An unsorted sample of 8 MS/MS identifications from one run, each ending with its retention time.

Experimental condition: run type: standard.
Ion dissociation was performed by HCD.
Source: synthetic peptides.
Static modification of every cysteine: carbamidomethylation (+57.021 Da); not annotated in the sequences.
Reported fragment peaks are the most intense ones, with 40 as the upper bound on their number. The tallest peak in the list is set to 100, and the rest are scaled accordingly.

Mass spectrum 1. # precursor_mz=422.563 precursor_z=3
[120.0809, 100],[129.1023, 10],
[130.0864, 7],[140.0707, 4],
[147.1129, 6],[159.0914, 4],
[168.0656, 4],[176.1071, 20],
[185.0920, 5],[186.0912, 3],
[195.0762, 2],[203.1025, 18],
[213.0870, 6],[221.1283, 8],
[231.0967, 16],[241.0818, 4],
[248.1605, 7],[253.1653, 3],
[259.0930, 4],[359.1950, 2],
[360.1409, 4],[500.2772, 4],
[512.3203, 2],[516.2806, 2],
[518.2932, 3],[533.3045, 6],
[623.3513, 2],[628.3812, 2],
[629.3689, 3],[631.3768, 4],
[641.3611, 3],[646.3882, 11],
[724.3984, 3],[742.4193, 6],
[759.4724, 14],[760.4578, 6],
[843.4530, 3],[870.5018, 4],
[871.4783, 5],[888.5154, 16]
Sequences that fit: {"FTEELLRETK": "near certain, 99%"}
Ion assignments: immonium F = 120.0809, y1-H2O = 129.1023, y1-NH3 = 130.0864, y1 = 147.1129, int TE-CO = 203.1025, int TE-H2O = 213.0870, a2 = 221.1283, int TE = 231.0967, int EE-H2O = 241.0818, y2 = 248.1605, int EE = 259.0930, y3-H2O = 359.1950, int TEE = 360.1409, y8-H2O(2+) = 500.2772, int ELLR = 512.3203, y4-NH3 = 516.2806, y4 = 533.3045, y5-H2O = 628.3812, y5 = 646.3882, y6 = 759.4724, y7-H2O = 870.5018, y7 = 888.5154
Recorded at 29.9 min

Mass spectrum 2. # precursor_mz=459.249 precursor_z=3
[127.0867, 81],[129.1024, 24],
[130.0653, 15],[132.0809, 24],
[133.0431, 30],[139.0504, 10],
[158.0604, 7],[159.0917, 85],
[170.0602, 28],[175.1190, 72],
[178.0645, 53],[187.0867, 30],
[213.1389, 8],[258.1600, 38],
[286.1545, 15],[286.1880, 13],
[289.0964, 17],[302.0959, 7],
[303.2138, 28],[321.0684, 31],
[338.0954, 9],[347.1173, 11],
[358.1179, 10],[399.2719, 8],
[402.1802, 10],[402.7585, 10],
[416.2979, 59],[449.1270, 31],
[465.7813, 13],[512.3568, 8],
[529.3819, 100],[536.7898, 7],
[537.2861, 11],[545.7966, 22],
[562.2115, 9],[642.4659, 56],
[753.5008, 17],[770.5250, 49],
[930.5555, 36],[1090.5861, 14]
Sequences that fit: {"VWCCQILLKR": "near certain, 99%"}
Ion assignments: immonium C(cam) = 133.0431, immonium W = 159.0917, y1 = 175.1190, a2 = 258.1600, b2 = 286.1545, y2-NH3 = 286.1880, int CQ = 289.0964, y2 = 303.2138, int CC = 321.0684, int WC = 347.1173, y3-NH3 = 399.2719, int CQI = 402.1802, y3 = 416.2979, int CCQ = 449.1270, y7(2+) = 465.7813, y4-NH3 = 512.3568, y4 = 529.3819, y8-NH3(2+) = 537.2861, y8(2+) = 545.7966, int CCQI = 562.2115, y5 = 642.4659, y6-NH3 = 753.5008, y6 = 770.5250, y7 = 930.5555, y8 = 1090.5861
Recorded at 35.1 min

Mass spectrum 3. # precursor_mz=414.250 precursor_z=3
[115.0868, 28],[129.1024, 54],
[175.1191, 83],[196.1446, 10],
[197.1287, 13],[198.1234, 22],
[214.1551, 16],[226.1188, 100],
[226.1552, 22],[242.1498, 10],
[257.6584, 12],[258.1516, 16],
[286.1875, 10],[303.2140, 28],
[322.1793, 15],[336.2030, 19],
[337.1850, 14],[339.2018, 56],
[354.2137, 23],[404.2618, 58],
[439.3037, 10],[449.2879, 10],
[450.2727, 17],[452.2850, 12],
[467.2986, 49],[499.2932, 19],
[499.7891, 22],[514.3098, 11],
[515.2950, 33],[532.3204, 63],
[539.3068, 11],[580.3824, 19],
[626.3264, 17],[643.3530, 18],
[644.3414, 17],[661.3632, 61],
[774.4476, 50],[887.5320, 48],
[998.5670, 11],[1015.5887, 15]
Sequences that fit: {"KPQLLEQTKR": "near certain, 99%"}
Ion assignments: y1 = 175.1191, int PQ-CO = 198.1234, int QL-CO = 214.1551, int PQ = 226.1188, b2 = 226.1552, int QL = 242.1498, y4-H2O(2+) = 257.6584, y4-NH3(2+) = 258.1516, y2-NH3 = 286.1875, y2 = 303.2140, y5-H2O(2+) = 322.1793, b3-H2O = 336.2030, b3-NH3 = 337.1850, y8(3+) = 339.2018, b3 = 354.2137, y3 = 404.2618, a4 = 439.3037, b4-H2O = 449.2879, b4-NH3 = 450.2727, int PQLL = 452.2850, b4 = 467.2986, y8-H2O(2+) = 499.2932, y8-NH3(2+) = 499.7891, y4-H2O = 514.3098, y4-NH3 = 515.2950, y4 = 532.3204, b5 = 580.3824, y5-H2O = 643.3530, y5-NH3 = 644.3414, y5 = 661.3632, y6 = 774.4476, y7 = 887.5320, y8-NH3 = 998.5670, y8 = 1015.5887
Recorded at 14.9 min

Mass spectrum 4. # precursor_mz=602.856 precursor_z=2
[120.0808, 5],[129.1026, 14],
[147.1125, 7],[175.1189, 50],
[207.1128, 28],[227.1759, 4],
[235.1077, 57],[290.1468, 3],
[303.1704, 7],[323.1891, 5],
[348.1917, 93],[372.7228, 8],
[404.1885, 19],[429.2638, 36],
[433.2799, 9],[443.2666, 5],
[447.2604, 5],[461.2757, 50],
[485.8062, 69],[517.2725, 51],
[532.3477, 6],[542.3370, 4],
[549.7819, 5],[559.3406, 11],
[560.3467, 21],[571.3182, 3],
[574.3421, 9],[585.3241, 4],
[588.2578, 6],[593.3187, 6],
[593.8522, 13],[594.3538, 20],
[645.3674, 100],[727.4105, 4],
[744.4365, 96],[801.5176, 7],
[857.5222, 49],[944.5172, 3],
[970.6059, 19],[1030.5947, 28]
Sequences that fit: {"SFLLVKLNDR": "near certain, 99%"}
Ion assignments: immonium F = 120.0808, y1 = 175.1189, a2 = 207.1128, int LL = 227.1759, b2 = 235.1077, y2 = 290.1468, y5(2+) = 323.1891, b3 = 348.1917, y6(2+) = 372.7228, y3 = 404.1885, y7(2+) = 429.2638, a4 = 433.2799, b4-H2O = 443.2666, b4 = 461.2757, y8(2+) = 485.8062, y4 = 517.2725, a5 = 532.3477, b5-H2O = 542.3370, y9(2+) = 559.3406, b5 = 560.3467, precursor-H2O(2+) = 593.8522, y5 = 645.3674, y6-NH3 = 727.4105, y6 = 744.4365, b7 = 801.5176, y7 = 857.5222, y8 = 970.6059, b9 = 1030.5947
Recorded at 40.3 min

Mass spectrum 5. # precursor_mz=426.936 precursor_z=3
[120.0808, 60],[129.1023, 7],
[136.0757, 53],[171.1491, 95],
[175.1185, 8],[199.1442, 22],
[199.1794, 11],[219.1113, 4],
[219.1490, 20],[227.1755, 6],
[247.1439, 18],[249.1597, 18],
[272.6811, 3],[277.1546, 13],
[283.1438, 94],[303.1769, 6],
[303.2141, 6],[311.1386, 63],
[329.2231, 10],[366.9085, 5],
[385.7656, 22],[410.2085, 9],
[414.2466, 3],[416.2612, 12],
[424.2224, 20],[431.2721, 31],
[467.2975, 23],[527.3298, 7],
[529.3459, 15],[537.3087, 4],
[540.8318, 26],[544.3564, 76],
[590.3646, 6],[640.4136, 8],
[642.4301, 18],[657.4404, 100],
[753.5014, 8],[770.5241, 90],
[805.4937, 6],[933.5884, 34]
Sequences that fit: {"VVFYLLIQRK": "near certain, 99%"}
Ion assignments: immonium F = 120.0808, y1-H2O = 129.1023, immonium Y = 136.0757, a2 = 171.1491, b2 = 199.1442, int LL-CO = 199.1794, int VF-CO = 219.1490, int LL = 227.1755, int VF = 247.1439, int YL-CO = 249.1597, y4(2+) = 272.6811, int YL = 277.1546, int FY-CO = 283.1438, y2 = 303.2141, int FY = 311.1386, y5(2+) = 329.2231, y6(2+) = 385.7656, int VFY = 410.2085, y3-NH3 = 414.2466, int FYL = 424.2224, y3 = 431.2721, y7(2+) = 467.2975, y4-NH3 = 527.3298, int FYLL = 537.3087, y8(2+) = 540.8318, y4 = 544.3564, y9(2+) = 590.3646, y5-NH3 = 640.4136, y5 = 657.4404, y6-NH3 = 753.5014, y6 = 770.5241, y7 = 933.5884
Recorded at 44.8 min

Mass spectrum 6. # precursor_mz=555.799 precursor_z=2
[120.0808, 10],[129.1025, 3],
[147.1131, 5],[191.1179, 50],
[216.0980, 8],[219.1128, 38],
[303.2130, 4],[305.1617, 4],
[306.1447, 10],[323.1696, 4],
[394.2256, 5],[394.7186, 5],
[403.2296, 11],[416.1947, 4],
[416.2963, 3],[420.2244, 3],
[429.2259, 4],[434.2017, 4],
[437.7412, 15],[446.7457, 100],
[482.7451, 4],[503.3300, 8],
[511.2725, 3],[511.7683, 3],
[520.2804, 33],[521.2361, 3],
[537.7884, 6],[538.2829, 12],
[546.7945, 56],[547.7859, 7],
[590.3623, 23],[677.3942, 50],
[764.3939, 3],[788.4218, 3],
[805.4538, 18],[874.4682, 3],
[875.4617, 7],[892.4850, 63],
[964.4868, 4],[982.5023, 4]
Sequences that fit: {"AFSQSSSLRK": "near certain, 99%"}
Ion assignments: immonium F = 120.0808, y1-H2O = 129.1025, y1 = 147.1131, a2 = 191.1179, int SQ = 216.0980, b2 = 219.1128, y2 = 303.2130, b3 = 306.1447, y7-H2O(2+) = 394.2256, y7-NH3(2+) = 394.7186, y7(2+) = 403.2296, b4-H2O = 416.1947, y3 = 416.2963, b4 = 434.2017, y8-H2O(2+) = 437.7412, y8(2+) = 446.7457, b9(2+) = 482.7451, y4 = 503.3300, y9-H2O(2+) = 511.2725, y9-NH3(2+) = 511.7683, y9(2+) = 520.2804, b5 = 521.2361, precursor-H2O(2+) = 546.7945, y5 = 590.3623, y6 = 677.3942, y7-NH3 = 788.4218, y7 = 805.4538, y8-H2O = 874.4682, y8-NH3 = 875.4617, y8 = 892.4850, b9 = 964.4868
Recorded at 14.9 min

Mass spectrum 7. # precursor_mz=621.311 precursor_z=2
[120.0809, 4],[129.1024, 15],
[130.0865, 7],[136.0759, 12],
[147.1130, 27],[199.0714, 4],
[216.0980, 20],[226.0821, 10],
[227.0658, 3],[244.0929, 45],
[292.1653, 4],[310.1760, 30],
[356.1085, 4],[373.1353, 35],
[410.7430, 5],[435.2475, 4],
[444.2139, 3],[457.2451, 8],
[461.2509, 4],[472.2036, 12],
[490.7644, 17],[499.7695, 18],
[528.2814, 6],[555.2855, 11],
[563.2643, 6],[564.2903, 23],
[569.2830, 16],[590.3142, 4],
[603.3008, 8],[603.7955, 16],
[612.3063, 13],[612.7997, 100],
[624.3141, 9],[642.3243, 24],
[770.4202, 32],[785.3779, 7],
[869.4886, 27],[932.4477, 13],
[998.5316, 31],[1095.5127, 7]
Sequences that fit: {"NEEVKNAFYK": "near certain, 99%"}
Ion assignments: immonium F = 120.0809, y1-H2O = 129.1024, y1-NH3 = 130.0865, immonium Y = 136.0759, y1 = 147.1130, a2 = 216.0980, b2-H2O = 226.0821, b2-NH3 = 227.0658, b2 = 244.0929, y2-H2O = 292.1653, y2 = 310.1760, b3-NH3 = 356.1085, b3 = 373.1353, y7(2+) = 435.2475, y3 = 457.2451, int KNAF = 461.2509, b4 = 472.2036, y8-H2O(2+) = 490.7644, y8(2+) = 499.7695, y4 = 528.2814, y9-H2O(2+) = 555.2855, y9(2+) = 564.2903, precursor-H2O(2+) = 612.3063, precursor-NH3(2+) = 612.7997, y5 = 642.3243, y6 = 770.4202, b7 = 785.3779, y7 = 869.4886, b8 = 932.4477, y8 = 998.5316, b9 = 1095.5127
Recorded at 21.7 min

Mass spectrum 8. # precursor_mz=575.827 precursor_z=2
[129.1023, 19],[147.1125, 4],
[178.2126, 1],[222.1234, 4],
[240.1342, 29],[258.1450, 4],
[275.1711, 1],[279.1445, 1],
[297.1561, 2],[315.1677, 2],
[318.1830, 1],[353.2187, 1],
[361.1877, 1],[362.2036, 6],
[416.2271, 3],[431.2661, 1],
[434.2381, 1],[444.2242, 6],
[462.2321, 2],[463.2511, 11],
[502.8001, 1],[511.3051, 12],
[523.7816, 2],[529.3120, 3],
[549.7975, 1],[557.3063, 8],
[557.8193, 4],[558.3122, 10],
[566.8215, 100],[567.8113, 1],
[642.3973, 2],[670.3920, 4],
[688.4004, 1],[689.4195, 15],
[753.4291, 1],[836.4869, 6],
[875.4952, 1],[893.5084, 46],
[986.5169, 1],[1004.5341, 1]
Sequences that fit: {"EKGFILTSQK": "near certain, 99%"}
Ion assignments: y1-H2O = 129.1023, y1 = 147.1125, b2-H2O = 240.1342, b2 = 258.1450, y2 = 275.1711, b3-H2O = 297.1561, b3 = 315.1677, int GFI = 318.1830, y3 = 362.2036, int GFIL = 431.2661, a4 = 434.2381, b4-H2O = 444.2242, b4 = 462.2321, y4 = 463.2511, y9(2+) = 511.3051, b5-H2O = 557.3063, precursor-H2O(2+) = 566.8215, b6-H2O = 670.3920, b6 = 688.4004, y6 = 689.4195, y7 = 836.4869, y8-H2O = 875.4952, y8 = 893.5084, b9 = 1004.5341
Recorded at 26.4 min